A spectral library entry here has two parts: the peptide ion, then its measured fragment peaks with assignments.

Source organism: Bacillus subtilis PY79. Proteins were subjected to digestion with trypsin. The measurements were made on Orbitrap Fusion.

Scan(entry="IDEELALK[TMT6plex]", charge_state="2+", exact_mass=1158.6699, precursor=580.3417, mz_array=[102.055, 110.072, 120.081, 136.076, 175.120, 176.160, 183.113, 185.129, 188.160, 197.129, 201.124, 215.140, 217.083, 229.119, 230.171, 231.098, 241.083, 243.135, 245.078, 248.182, 259.093, 259.265, 268.166, 313.245, 345.198, 346.152, 354.167, 356.110, 358.162, 367.235, 372.178, 374.121, 376.277, 433.299, 441.200, 452.252, 462.274, 475.346, 487.206, 489.362, 505.321, 544.331, 548.299, 558.243, 560.399, 561.271, 562.342, 668.384, 673.483, 676.302, 702.401, 729.448, 743.416, 776.436, 784.515, 790.347, 802.526, 920.431, 931.569, 937.457, 1009.552, 1046.597, 1052.583, 1078.563], intensity_array=[4.7, 5.2, 7.9, 5.2, 2.8, 3.9, 4.4, 2.7, 2.4, 2.9, 11.0, 3.7, 8.3, 23.0, 32.3, 3.9, 6.2, 4.2, 20.0, 16.3, 10.4, 100.0, 2.8, 4.8, 6.0, 2.4, 4.9, 4.6, 10.3, 2.6, 2.7, 21.2, 80.8, 14.0, 2.5, 2.4, 3.1, 7.0, 7.9, 56.8, 3.2, 2.8, 6.5, 2.5, 68.5, 3.8, 9.1, 4.1, 30.2, 4.9, 7.8, 4.1, 2.5, 2.9, 3.2, 4.1, 9.3, 6.2, 3.9, 3.0, 3.2, 5.1, 6.4, 13.5], annotation=["imm(E)", "", "", "", "", "", "", "int(LA)", "", "", "a2", "int(EL-CO)", "int(DE-CO)", "b2", "whole tag", "int(EE-CO)", "int(EE-H2O)", "int(EL)", "int(DE)", "", "int(EE)", "", "", "", "", "", "int(EEL-H2O)", "int(DEE-H2O)", "b3", "", "int(EEL)", "int(DEE)", "y1", "", "", "", "", "", "b4", "y2", "", "", "", "", "y3", "", "", "", "y4", "", "", "", "", "", "y5-H2O", "", "y5", "", "y6", "", "", "y7", "", ""])
How sure: 0.99